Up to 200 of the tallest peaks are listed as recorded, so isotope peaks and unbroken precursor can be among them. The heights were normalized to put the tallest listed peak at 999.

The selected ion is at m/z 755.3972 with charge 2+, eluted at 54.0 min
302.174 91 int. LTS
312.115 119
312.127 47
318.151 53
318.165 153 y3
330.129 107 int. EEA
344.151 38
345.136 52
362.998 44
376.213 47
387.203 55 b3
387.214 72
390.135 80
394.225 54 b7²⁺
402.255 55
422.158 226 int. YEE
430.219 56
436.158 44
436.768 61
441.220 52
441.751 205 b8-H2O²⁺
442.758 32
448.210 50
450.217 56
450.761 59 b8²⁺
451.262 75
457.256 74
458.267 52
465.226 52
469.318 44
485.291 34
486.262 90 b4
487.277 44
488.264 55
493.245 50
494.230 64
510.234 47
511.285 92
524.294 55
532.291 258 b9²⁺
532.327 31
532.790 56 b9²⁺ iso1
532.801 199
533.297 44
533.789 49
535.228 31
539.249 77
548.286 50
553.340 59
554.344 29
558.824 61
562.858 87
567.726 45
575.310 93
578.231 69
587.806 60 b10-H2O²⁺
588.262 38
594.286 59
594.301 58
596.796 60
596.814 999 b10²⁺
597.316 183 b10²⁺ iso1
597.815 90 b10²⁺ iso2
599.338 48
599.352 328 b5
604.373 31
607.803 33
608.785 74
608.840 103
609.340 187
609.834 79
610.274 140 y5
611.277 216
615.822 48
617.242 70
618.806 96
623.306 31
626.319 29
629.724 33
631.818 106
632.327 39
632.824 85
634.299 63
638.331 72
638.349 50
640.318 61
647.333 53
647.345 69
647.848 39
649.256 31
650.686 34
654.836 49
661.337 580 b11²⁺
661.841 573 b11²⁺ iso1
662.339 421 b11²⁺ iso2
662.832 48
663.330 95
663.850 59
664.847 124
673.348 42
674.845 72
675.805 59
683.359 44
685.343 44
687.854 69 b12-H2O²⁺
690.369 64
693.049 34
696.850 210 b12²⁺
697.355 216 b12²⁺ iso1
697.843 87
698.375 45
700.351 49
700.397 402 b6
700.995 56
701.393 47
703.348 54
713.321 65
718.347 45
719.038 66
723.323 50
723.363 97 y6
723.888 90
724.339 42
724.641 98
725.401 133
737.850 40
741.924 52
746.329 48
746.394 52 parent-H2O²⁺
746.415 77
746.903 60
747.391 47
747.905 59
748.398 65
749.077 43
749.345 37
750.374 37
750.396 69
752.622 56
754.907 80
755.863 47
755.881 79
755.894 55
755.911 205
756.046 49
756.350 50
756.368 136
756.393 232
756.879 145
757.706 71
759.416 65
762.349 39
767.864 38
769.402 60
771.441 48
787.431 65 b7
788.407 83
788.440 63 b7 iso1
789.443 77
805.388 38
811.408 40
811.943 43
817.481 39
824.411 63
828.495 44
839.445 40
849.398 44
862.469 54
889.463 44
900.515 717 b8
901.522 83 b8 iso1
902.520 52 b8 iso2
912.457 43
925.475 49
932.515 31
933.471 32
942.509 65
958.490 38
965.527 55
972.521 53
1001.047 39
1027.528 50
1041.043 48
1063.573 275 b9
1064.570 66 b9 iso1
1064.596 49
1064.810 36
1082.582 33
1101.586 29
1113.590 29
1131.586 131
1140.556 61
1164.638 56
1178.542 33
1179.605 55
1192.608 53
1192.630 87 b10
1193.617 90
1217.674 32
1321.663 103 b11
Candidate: RTEVLTSLYEEAV [99%]
Modifications: none | Theoretical neutral mass: 1508.7722 Da | Backbone bonds with an ion: 10 of 12 | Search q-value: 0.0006 | Precursor neutral mass: 1508.780 Da

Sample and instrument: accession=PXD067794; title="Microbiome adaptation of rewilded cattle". The analysed material came from Bos taurus. Recorded for this sample: material: feces; setting: rewilded free-ranging herd, forest and coastal foraging; extract: microbial cell protein, in-gel tryptic digest. Protein digestion was performed with trypsin. Analysis was carried out on timsTOF Pro.